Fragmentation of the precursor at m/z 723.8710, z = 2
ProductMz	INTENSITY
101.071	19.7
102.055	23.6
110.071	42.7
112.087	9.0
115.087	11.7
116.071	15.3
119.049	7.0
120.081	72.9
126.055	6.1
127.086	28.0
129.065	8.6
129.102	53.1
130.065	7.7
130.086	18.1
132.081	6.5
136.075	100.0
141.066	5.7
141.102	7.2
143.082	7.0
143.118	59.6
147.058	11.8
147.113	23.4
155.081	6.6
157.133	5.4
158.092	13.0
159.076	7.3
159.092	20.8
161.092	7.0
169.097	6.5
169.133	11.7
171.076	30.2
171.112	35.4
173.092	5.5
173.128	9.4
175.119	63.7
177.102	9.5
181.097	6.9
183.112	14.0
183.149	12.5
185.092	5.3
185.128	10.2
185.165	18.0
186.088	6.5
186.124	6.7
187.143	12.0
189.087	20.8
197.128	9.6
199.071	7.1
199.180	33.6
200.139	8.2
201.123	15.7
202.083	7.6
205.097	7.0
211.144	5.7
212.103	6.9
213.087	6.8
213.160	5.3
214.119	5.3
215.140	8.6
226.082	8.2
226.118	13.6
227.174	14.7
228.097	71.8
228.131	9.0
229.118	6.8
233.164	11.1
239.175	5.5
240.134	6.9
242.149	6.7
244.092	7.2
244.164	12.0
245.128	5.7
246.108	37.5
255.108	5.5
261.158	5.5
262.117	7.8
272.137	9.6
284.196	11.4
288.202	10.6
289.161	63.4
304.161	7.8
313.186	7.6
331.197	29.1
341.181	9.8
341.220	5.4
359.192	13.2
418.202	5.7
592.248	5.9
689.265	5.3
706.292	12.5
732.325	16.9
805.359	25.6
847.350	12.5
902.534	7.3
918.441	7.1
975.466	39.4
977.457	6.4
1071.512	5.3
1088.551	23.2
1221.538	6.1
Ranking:
  STGIIGIVNGMDNR: 99%
Cleavages seen: 10 of 13
Residues the ladder does not order: S1-T2, G10-D12
Peak identities:
* 112.087 = imm R-NH3
* 158.092 = y1-NH3
* 161.092 = a2
* 171.076 = b2-H2O
* 175.119 = y1
* 189.087 = b2
* 228.097 = b3-H2O
* 246.108 = b3
* 272.137 = y2-NH3
* 284.196 = int GII
* 289.161 = y2
* 331.197 = a4
* 341.181 = b4-H2O
* 341.220 = int GIIG
* 359.192 = b4
* 592.248 = y5
* 689.265 = y6-NH3
* 706.292 = y6
* 805.359 = y7
* 918.441 = y8
* 975.466 = y9
* 1088.551 = y10

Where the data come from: Proteolysis: trypsin. MS/MS fragmentation: HCD.